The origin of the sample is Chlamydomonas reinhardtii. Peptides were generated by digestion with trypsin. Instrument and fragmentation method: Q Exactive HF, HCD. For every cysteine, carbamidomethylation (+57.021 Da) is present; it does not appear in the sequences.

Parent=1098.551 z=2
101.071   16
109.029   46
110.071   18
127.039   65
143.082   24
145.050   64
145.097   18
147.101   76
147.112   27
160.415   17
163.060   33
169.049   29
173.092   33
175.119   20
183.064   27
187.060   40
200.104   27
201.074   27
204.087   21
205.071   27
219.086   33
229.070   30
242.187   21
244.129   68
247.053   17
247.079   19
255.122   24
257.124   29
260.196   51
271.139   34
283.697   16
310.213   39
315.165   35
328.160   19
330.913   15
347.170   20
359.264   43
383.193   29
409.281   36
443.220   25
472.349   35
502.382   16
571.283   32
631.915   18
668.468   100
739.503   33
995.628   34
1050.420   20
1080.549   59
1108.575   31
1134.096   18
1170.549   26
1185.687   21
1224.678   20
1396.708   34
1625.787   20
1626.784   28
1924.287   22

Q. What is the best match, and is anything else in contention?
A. TAAAQQGGDGDNDGAQAPVLVLK (prob. 99%)

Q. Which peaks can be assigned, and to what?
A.
* 101.071 = Imm-Q
* 145.097 = a2
* 147.112 = y1
* 173.092 = b2
* 242.187 = y2-H2O
* 244.129 = b3
* 257.124 = internal GAQ
* 260.196 = y2
* 271.139 = internal AAQ
* 310.213 = internal PVL
* 315.165 = b4
* 328.160 = internal AQQ
* 359.264 = y3
* 409.281 = internal PVLV
* 443.220 = b5
* 472.349 = y4
* 571.283 = b6
* 668.468 = y6
* 739.503 = y7
* 995.628 = y10
* 1224.678 = y12
* 1625.787 = y17
* 1626.784 = y17 isotope